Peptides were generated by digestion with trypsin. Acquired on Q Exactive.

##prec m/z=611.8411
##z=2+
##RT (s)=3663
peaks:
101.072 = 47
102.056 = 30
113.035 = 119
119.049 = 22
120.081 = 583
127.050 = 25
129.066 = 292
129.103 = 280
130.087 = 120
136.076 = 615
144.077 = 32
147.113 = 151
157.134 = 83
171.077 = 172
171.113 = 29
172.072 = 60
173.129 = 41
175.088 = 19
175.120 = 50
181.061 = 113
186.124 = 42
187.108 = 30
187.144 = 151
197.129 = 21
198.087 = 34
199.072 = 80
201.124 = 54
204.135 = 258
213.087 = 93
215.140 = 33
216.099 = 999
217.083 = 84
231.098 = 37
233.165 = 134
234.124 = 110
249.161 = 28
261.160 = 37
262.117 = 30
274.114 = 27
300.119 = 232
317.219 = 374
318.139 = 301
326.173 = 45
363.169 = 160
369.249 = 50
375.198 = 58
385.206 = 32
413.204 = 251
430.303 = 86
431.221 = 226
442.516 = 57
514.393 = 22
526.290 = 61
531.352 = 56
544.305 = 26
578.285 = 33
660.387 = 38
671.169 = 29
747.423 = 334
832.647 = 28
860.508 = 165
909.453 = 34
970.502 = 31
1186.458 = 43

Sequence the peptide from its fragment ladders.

In neutral form, the 2+ precursor at m/z 611.8411 has a mass of 1221.668 Da.

y series, read from the C-terminus, starting from water plus a proton (19.018):
y1 147.113: +128.095 = K
y2 204.135: +57.022 = G
y3 317.219: +113.084 = L/I
y4 430.303: +113.084 = L/I
y5 531.352: +101.049 = T
y7 747.423: +216.071 = tentatively D + T, or E + S, order unknown
y8 860.508: +113.085 = L/I
Last y ion to MH+: 362.17 = unidentified residues

b ladder from the N-terminus, baseline proton = 1.007:
b2 216.099: +215.092 = tentatively N + T, or Q + S, order unknown
b3 363.169: +147.070 = F

So far the sequence reads [215.092 Da]FL[216.071 Da]TLLGK, with masses in place of the unread parts. Each L may be isoleucine.

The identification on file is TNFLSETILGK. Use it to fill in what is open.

215.092: TN, 215.091 by calculation
216.071: SE, 216.075 by calculation
Its calculated mass is 1221.661 Da, and the precursor gives 1221.668.

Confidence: 0.99
Annotated peaks: 102.056 -> imm. E; 120.081 -> imm. F; 129.103 -> y1-H2O; 130.087 -> y1-NH3; 147.113 -> y1; 171.113 -> internal LG; 173.129 -> internal LS-CO; 186.124 -> y2-H2O; 187.108 -> y2-NH3; 187.144 -> internal TI-CO; 197.129 -> internal TI-H2O; 198.087 -> b2-H2O; 199.072 -> b2-NH3; 201.124 -> internal LS; 204.135 -> y2; 213.087 -> internal ET-H2O; 215.140 -> internal TI; 216.099 -> b2; 217.083 -> internal SE; 231.098 -> internal ET; 233.165 -> internal FL-CO; 234.124 -> internal NF-CO; 261.160 -> internal FL; 262.117 -> internal NF; 317.219 -> y3; 363.169 -> b3; 430.303 -> y4; 531.352 -> y5; 747.423 -> y7; 860.508 -> y8